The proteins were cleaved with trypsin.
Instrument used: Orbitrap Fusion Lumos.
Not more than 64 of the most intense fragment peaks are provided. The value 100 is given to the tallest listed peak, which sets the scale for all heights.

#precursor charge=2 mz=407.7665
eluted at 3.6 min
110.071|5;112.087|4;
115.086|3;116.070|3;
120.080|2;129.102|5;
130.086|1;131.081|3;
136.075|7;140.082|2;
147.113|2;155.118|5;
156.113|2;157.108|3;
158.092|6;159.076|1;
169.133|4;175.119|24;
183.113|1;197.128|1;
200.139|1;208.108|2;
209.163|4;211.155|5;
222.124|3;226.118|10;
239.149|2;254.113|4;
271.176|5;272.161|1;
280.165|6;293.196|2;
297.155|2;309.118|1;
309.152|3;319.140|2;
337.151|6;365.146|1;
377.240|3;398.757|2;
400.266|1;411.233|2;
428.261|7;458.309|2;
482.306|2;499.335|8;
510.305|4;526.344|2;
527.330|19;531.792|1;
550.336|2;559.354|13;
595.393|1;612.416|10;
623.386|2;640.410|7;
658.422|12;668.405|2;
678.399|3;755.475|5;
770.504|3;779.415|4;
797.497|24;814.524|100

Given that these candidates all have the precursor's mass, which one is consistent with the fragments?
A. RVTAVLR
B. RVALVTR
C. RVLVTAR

A

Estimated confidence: 0.99
Peak labels: 814.524 precursor, 175.119 y1, 527.330 b5, 559.354 y5, 658.422 y6, 612.416 a6, 499.335 a5, 640.410 b6, 428.261 b4, 158.092 y1-NH3, 271.176 y2-NH3, 510.305 b5-NH3, 112.087 imm. R-NH3, 157.108 y1-H2O, 411.233 b4-NH3, 458.309 y4, 239.149 b2-NH3, 623.386 b6-NH3, 398.757 precursor-H2O(2+), 272.161 internal VTA, 400.266 a4